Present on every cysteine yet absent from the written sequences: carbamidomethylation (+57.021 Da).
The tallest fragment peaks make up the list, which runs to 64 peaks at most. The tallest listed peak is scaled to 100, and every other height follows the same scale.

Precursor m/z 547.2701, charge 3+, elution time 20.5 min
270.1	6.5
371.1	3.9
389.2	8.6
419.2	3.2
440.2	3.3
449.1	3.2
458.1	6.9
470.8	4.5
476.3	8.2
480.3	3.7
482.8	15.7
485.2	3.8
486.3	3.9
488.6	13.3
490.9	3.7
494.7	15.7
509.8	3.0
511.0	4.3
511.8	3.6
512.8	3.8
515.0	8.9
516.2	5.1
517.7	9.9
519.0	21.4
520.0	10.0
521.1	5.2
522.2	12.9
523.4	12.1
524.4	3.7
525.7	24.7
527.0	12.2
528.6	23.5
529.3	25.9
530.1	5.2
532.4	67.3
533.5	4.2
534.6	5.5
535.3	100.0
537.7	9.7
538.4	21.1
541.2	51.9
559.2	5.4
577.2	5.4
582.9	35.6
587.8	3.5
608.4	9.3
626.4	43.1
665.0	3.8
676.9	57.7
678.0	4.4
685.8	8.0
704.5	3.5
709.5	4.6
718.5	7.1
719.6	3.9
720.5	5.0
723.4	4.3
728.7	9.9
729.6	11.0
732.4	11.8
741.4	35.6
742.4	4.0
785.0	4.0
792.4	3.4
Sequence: ASETSTPEHQGGGLLR, 0.90
Mods: none
Elemental formula: C67H110N22O26
Calculated mass: 1638.7962 Da
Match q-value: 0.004
Precursor neutral mass: 1638.788 Da
Stretches of unproven order: E3-T4, P7-R16
Peak annotations: 389.2 (b4+); 476.3 (b5+); 494.7 (y14+++); 525.7 (b10-H2O++); 532.4 (y10++); 541.2 (prec-H2O+++); 577.2 (b6+); 582.9 (y11++); 626.4 (y12++); 676.9 (y13++ or b14++); 741.4 (y14++); 785.0 (y15++)

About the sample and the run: Conditions of this sample: run type: standard; material: synthetic tryptic peptide pool. Instrument: Orbitrap Fusion ETD (fragmentation by CID). Fragment tolerance: 0.5 m/z. No biological sample was used; the peptides were synthesised.